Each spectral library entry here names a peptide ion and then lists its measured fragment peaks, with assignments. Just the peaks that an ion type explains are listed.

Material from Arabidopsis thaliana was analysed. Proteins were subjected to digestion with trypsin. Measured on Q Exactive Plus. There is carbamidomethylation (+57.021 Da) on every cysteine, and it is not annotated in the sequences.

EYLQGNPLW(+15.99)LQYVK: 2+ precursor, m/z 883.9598
101.071, 27 [imm Q]
102.055, 10 [a1]
129.102, 47 [y1-H2O]
130.086, 23 [y1-NH3]
136.075, 76 [imm Y]
147.111, 55 [y1]
159.091, 15 [imm W]
246.181, 18 [y2]
265.117, 100 [a2]
275.103, 18 [b2-H2O]
293.112, 96 [b2]
300.128, 22 [internal QGN]
388.183, 34 [b3-H2O]
391.195, 8 [internal QYV]
405.214, 19 [internal YLQ]
406.197, 14 [b3]
409.243, 24 [y3]
413.214, 32 [internal PLW(+15.99)]
516.247, 10 [b4-H2O]
519.287, 9 [y4-H2O]
520.276, 12 [y4-NH3]
537.299, 26 [y4]
573.256, 8 [b5-H2O]
650.383, 21 [y5]
654.356, 13 [internal PLW(+15.99)LQ]
705.315, 8 [b6]
852.463, 23 [y6]
915.450, 9 [b8]
1176.657, 13 [y9]
1233.650, 40 [y10]
1344.686, 12 [y11-NH3]
Match probability: 0.90

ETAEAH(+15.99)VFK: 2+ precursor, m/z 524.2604
101.108, 4 [imm K]
102.056, 19 [a1]
110.071, 14 [imm H]
120.080, 39 [imm F]
129.103, 100 [y1-H2O]
130.086, 14 [y1-NH3]
147.112, 25 [y1]
203.103, 12 [a2]
213.086, 15 [b2-H2O]
231.097, 7 [b2]
276.173, 5 [y2-H2O]
284.123, 6 [b3-H2O]
294.183, 9 [y2]
364.688, 4 [y6-H2O²⁺]
393.253, 5 [y3]
529.283, 4 [y4-NH3]
546.305, 8 [y4]
617.342, 35 [y5]
728.372, 13 [y6-H2O]
746.374, 16 [y6]
817.417, 20 [y7]
Match probability: 0.90